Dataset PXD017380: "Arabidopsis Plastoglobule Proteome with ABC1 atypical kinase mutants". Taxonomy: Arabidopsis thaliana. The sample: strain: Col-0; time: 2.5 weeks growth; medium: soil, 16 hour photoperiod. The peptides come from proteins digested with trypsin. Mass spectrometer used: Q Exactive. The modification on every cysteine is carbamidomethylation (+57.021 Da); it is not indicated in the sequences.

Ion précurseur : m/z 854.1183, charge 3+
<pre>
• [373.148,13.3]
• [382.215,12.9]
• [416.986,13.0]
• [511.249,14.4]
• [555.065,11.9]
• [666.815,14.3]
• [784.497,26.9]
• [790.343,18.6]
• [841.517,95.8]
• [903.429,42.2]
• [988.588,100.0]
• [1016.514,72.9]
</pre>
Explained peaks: y7 (784.497), y8 (841.517), y9 (988.588), b7 (790.343), b8 (903.429), b9 (1016.514)
Call: SNVKDDMLIAQDEIFGPVQSILK
Estimated confidence: 90%
Mods: none | Error: +3.0 ppm | Explained intensity: 82% | Cleavages seen: 6 of 22 | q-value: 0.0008 | Observed mass: 2559.333 Da